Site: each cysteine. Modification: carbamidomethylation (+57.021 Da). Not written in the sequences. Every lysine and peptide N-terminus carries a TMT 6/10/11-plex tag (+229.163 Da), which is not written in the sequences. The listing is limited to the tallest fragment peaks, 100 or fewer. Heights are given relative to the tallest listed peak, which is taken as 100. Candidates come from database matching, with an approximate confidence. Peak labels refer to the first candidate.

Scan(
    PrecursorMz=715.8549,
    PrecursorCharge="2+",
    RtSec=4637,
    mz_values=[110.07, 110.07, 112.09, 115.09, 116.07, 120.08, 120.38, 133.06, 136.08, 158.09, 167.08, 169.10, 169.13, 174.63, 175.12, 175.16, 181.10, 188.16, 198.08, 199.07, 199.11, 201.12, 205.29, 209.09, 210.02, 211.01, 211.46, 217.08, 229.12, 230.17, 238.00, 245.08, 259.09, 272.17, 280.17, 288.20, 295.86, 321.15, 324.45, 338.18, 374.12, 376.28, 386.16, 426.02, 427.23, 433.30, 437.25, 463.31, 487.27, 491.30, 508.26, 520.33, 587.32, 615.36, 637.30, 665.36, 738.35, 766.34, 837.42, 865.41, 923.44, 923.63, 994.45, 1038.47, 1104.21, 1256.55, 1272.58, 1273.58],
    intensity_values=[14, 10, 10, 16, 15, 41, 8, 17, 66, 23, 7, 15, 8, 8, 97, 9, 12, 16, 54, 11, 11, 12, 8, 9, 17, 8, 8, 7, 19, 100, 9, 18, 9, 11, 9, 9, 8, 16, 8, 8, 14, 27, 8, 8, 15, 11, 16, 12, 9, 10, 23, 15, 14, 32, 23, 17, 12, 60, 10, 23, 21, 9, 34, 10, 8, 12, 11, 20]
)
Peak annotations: {"y1+": 175.12, "y2+": 338.18, "y3+": 437.25, "y5+": 665.36, "y7+": 923.44, "y8+": 1038.47, "b2+": 508.26, "b3+": 637.30, "b4+": 766.34, "b5+": 865.41, "b6+": 994.45, "y1-NH3+": 158.09, "y2-NH3+": 321.15, "a4+": 738.35, "a5+": 837.42, "internal DEE": 374.12, "immonium R-NH3": 112.09, "immonium Y": 136.08, "whole tag": 230.17}
Candidate: YDEEVEVYR [near certain]
Calculated monoisotopic mass: 1429.6928 Da; Share of listed intensity explained: 47%; Bonds covered: 8 of 8; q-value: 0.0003; Source protein: Transmembrane protein 201 (TMEM201, Q5SNT2); Location: 146-154; Taxon: Homo sapiens

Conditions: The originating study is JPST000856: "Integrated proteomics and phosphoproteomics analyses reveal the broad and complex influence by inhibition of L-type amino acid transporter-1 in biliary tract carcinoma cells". The sample analysed here came from Homo sapiens. Experimental condition: strain: KKU-213; material: biliary tract cancer cells; extract: whole proteome. Proteolytic enzyme: trypsin. The mass spectrometer used for acquisition was Q Exactive.